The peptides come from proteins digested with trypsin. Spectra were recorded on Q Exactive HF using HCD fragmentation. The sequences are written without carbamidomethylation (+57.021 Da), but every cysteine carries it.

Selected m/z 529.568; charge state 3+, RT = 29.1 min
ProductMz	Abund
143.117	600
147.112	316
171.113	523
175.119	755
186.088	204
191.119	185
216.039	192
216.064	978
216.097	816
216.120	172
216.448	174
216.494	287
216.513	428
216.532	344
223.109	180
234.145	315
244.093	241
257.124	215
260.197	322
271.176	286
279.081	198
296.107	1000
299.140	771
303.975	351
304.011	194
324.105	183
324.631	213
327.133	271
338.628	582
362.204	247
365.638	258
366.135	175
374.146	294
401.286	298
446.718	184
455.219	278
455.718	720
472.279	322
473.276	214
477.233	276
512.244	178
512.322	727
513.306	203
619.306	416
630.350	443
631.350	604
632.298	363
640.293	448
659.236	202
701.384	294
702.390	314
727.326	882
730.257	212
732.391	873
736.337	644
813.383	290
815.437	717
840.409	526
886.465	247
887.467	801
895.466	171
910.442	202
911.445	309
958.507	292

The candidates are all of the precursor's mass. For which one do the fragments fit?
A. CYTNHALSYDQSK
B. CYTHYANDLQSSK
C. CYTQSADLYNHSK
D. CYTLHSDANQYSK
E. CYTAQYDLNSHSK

Candidate A.

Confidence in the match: secure
Assigned peaks:
m/z 147.11: y1
m/z 234.15: y2
m/z 362.20: y3
m/z 477.23: y4
m/z 640.29: y5
m/z 727.33: y6
m/z 840.41: y7
m/z 911.45: y8
m/z 632.30: y11^2+
m/z 338.63: b5^2+
m/z 374.15: b6^2+
m/z 730.26: b6-NH3
m/z 365.64: b6-NH3^2+
m/z 296.11: a2